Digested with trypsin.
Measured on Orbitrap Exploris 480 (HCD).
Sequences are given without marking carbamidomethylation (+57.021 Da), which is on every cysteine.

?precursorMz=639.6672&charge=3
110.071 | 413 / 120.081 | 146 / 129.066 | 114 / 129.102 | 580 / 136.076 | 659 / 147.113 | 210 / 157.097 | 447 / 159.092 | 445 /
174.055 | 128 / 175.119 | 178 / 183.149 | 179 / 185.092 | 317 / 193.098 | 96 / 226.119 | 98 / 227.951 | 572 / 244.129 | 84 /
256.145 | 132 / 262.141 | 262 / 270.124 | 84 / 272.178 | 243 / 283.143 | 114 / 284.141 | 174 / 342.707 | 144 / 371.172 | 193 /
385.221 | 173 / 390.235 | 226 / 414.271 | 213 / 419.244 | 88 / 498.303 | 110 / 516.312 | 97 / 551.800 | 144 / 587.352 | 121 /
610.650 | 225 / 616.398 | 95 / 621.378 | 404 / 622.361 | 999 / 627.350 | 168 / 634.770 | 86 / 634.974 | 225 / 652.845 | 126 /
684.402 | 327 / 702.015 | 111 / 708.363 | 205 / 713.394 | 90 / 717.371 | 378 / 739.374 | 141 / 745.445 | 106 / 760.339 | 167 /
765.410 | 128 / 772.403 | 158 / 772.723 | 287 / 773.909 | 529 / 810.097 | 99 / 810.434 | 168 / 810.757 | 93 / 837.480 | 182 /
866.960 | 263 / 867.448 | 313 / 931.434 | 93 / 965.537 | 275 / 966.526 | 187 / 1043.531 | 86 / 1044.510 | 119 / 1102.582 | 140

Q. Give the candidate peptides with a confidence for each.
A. SPWIETTHGYELLKDK
Probability correct: 99%

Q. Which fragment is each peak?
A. 147.11 = y1 +K; 262.14 = y2 +D; 390.24 = y3 +K; 616.40 = y5 +LL; 745.45 = y6 +E; 965.54 = y8 +GY; 1102.58 = y9 +H; 551.80 = y9^2; 652.85 = y11^2 +TT; 717.37 = y12^2 +E; 773.91 = y13^2 +I; 866.96 = y14^2 +W; 610.65 = y15^3 +P; 185.09 = b2 +SP; 371.17 = b3 +W; 129.10 = y1-18; 244.13 = y2-18; 708.36 = y12-18^2; 157.10 = a2; 110.07 = imm(H); 136.08 = imm(Y); 159.09 = imm(W)